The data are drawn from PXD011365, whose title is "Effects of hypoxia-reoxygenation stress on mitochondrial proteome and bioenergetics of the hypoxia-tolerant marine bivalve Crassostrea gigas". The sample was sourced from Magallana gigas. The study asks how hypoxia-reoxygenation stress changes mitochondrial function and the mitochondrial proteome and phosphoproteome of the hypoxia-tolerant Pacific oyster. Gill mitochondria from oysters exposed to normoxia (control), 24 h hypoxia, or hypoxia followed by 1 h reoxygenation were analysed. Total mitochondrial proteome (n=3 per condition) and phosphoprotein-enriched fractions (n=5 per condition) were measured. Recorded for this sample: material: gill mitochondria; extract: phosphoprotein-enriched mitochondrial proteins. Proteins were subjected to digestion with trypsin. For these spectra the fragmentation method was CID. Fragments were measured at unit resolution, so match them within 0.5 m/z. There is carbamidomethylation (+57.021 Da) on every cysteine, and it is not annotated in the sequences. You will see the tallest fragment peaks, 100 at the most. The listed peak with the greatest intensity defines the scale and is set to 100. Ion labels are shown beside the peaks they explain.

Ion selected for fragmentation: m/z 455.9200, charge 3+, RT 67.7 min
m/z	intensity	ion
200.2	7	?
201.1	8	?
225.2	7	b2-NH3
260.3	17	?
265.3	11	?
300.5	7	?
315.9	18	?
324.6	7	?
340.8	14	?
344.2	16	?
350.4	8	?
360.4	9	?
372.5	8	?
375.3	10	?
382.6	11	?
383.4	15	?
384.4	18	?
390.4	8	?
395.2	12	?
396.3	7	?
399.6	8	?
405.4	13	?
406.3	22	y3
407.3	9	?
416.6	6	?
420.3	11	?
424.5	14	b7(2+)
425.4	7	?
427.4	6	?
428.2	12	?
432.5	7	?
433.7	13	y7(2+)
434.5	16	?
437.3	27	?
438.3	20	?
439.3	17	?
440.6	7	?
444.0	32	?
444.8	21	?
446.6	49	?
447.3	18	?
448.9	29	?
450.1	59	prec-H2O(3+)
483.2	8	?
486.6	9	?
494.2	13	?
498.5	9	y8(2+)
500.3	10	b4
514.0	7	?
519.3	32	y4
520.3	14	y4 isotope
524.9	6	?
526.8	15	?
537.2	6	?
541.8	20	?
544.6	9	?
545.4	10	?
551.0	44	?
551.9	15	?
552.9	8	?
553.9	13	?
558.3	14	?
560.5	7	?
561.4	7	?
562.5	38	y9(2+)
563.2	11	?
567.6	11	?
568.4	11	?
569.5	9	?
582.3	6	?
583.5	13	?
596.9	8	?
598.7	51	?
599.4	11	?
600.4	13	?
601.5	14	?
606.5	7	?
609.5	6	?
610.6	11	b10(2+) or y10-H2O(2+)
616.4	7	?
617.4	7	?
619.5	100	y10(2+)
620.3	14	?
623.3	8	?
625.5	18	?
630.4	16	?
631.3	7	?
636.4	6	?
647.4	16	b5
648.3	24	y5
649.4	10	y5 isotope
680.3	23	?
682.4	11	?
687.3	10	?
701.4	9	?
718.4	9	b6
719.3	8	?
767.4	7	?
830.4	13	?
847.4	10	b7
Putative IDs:
- KLEEFAEIMKK (0.99)
Modified residues: none
Molecular formula: C62H104N14O18S
Monoisotopic mass: 1364.7374 Da
Explained intensity: 27%
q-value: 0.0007
Neutral mass: 1364.738 Da
Order taken from the database: M9-K11